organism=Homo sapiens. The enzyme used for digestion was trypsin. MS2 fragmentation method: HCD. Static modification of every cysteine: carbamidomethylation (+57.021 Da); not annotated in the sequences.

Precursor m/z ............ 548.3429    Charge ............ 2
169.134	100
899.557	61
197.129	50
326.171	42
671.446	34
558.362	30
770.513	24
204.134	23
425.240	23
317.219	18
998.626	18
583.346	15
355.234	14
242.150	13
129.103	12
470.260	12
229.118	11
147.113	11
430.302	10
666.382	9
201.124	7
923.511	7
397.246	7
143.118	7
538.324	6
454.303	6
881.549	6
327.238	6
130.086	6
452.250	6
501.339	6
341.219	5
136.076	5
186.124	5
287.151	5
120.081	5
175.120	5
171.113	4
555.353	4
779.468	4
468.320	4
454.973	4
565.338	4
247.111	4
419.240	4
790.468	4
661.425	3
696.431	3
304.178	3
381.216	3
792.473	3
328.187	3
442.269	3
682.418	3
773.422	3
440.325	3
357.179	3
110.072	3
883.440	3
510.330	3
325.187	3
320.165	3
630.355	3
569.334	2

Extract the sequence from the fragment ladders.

Precursor m/z = 548.3429, charge = 2+, neutral mass = 1094.671 Da.

y series, C-terminal residue first, counted from water plus a proton (19.018):
y1 147.113: +128.095 = K
y2 204.134: +57.021 = G
y3 317.219: +113.085 = L/I
y4 430.302: +113.083 = L/I
y5 501.339: +71.037 = A
y6 558.362: +57.023 = G
y7 671.446: +113.084 = L/I
y8 770.513: +99.067 = V
y9 899.557: +129.044 = a gap consistent with E
y10 998.626: +99.069 = V
What is left from the last y ion to MH+: 97.05 = P

b ions: N-terminus first, starting mass one proton (1.007):
b2 197.129: +196.122 = maybe P + V; order not shown
b3 326.171: +129.042 = a gap consistent with E
b4 425.240: +99.069 = V
b5 538.324: +113.084 = L/I
b ion 666.382: +128.058 = maybe Q, or A + G; order not shown
b ion 779.468: +113.086 = L/I
Delta mass, final b ion to full peptide (MH+ minus water): 298.20 = residues left unassigned

That gives PV[129.042 Da]VLGALLGK; these steps do not settle the rest. L = Leu or Ile.

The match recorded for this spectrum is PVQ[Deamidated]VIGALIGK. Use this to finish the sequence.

129.042 = Q[Deamidated] (calculated 129.043)
Total: 1094.670 Da calculated, 1094.671 Da from the precursor.

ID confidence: confident
Peak assignments:
ion	m/z
a2	169.134
y9	899.557
b2	197.129
b3	326.171
y7	671.446
y6	558.362
y8	770.513
y2	204.134
b4	425.240
y3	317.219
y10	998.626
IGAL internal	355.234
IGA internal	242.150
y1-H2O	129.103
VQ[Deamidated] internal	229.118
y1	147.113
y4	430.302
b7	666.382
VQ[Deamidated]-CO internal	201.124
a4	397.246
IG-CO internal	143.118
b5	538.324
y1-NH3	130.086
y5	501.339
VIGA internal	341.219
y2-H2O	186.124
IG internal	171.113
b8	779.468
VQ[Deamidated]V internal	328.187
a5	510.330